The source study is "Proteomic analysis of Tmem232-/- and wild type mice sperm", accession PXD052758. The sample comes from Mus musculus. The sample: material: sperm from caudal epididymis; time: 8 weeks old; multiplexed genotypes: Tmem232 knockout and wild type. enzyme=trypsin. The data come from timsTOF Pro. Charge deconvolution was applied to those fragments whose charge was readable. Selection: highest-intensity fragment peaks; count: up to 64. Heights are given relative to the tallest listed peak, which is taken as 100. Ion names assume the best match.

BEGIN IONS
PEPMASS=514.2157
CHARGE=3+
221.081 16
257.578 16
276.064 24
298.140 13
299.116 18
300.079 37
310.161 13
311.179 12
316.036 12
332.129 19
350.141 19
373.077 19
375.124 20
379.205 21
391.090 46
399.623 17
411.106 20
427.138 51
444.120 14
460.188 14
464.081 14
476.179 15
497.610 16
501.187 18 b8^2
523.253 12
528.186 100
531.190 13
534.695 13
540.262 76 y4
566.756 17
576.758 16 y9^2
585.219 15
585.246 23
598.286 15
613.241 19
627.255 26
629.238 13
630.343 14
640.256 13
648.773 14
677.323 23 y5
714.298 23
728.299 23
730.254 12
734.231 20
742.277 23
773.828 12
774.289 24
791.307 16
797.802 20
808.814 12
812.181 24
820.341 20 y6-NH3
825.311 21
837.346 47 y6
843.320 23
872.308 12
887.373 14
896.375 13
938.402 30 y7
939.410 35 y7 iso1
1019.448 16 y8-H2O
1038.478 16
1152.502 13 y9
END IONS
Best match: IDC[+57.0215]DVTC[+57.0215]HETYK
P(correct): 90%
Other possibilities: none close
Mods: carbamidomethylation on C3 and carbamidomethylation on C7
Elemental formula: C63H97N17O24S2
Calculated monoisotopic mass: 1539.6334 Da
Precursor error: -5.3 ppm
Share of listed intensity explained: 21%
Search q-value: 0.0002
Source protein: Kunitz-type protease inhibitor 4 (Spint4, Q9D263)
Organism: Mus musculus